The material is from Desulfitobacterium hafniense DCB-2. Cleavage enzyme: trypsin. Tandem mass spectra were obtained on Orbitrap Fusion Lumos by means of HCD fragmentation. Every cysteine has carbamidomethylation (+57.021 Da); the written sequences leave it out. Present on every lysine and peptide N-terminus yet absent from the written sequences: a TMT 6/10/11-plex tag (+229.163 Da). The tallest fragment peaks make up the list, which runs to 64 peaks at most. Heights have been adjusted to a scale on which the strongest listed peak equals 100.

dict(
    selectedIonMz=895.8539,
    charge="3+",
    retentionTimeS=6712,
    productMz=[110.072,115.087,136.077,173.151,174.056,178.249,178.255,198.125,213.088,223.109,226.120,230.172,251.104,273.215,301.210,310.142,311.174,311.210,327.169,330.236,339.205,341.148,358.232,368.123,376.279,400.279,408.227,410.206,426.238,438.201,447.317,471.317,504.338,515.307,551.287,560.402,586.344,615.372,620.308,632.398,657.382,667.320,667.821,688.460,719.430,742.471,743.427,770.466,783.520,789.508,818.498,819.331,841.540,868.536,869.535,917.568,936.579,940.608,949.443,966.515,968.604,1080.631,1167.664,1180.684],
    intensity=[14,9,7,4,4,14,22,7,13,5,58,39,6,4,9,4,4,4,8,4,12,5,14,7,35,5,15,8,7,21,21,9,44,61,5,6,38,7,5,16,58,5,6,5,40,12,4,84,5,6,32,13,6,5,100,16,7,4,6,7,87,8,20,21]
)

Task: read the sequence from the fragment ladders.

Precursor at m/z 895.8539 and 3+, hence neutral mass 2684.540 Da.

Start at 19.018 (water plus a proton) and follow the y series from the C-terminus:
y1 376.279: +357.261 = K(+229.16)
y2 447.317: +71.038 = A
y3 504.338: +57.021 = G
y4 632.398: +128.060 = Q
y5 719.430: +87.032 = S
y6 818.498: +99.068 = V
y7 917.568: +99.070 = V
y8 1080.631: +163.063 = Y
y9 1167.664: +87.033 = S
Last y ion to whole peptide (MH+): 1517.88 = an open gap

The b ions, taken from the N-terminus, build up from a proton (1.007):
b1 358.232: +357.225 = Q with the terminal +229.16
b2 471.317: +113.085 = L/I
b3 586.344: +115.027 = D
b4 657.382: +71.038 = A
b5 770.466: +113.084 = L/I
b6 869.535: +99.069 = V
b7 968.604: +99.069 = V
b9 1180.684: +212.080 = a gap consistent with D + P

Joining the ladders at b 1180.684 and y 1167.664: 338.21 = an open gap

Reading, N- to C-terminus: QLDALVV[gap 212.080][gap 338.21]SYVVSQGAK (unresolved stretches are given as masses). Leu and Ile weigh the same, so both are written L.

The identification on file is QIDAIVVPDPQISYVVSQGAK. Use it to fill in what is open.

The gap of 212.080 is PD, calculated 212.080.
The gap of 338.21 is PQI, calculated 338.195.
Total: 2684.515 Da calculated, 2684.540 Da from the precursor.

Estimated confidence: 0.99
Marked peaks: [(869.535, "b6"), (968.604, "b7"), (770.466, "b5"), (226.120, "PQ internal"), (657.382, "b4"), (504.338, "y3"), (719.430, "y5"), (230.172, "whole tag"), (586.344, "b3"), (376.279, "y1"), (818.498, "y6"), (447.317, "y2"), (438.201, "PDPQ internal"), (1180.684, "b9"), (1167.664, "y9"), (632.398, "y4"), (917.568, "y7"), (358.232, "b1"), (213.088, "PD internal"), (339.205, "PQI internal"), (742.471, "a5"), (471.317, "b2"), (1080.631, "y8"), (136.077, "immonium Y"), (615.372, "y4-NH3"), (198.125, "PQ-CO internal"), (426.238, "PQIS internal"), (841.540, "a6"), (251.104, "SY internal"), (551.287, "PDPQI internal"), (341.148, "DPQ internal"), (223.109, "SY-CO internal"), (310.142, "PDP internal"), (940.608, "a7"), (330.236, "a1")]